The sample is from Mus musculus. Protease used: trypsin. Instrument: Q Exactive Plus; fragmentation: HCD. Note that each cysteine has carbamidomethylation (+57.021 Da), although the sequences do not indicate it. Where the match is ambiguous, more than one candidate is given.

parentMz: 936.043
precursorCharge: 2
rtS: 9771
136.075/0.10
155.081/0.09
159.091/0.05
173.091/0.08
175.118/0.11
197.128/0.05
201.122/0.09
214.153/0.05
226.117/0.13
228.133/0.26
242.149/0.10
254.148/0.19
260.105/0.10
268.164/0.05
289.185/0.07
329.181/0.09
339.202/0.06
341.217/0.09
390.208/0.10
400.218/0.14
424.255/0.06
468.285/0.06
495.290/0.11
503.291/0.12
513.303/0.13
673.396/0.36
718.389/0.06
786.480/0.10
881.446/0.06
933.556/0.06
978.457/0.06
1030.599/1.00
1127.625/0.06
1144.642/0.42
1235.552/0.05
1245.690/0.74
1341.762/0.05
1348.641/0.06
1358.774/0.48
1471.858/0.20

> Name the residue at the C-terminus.
Arginine (R).

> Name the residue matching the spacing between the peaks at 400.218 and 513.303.
The difference is 113.085, which corresponds to leucine or isoleucine (L/I), residue mass 113.084.

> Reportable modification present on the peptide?
No.

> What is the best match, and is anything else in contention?
ATVQLLTNPFIGLLTNR, very strong, 99%

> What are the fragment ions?
y9 1030.599, y11 1245.690, y12 1358.774, y10 1144.642, y6 673.396, int. VQ 228.133, y13 1471.858, b3-H2O 254.148, b4 400.218, b5 513.303, y4 503.291, y1 175.118, b5-H2O 495.290, int. QL 242.149, y3 390.208, y7 786.480, int. TVQ 329.181, b2-H2O 155.081, int. TV 201.122, int. VQL 341.217, b2 173.091, y8 933.556, y10-NH3 1127.625, int. QL-CO 214.153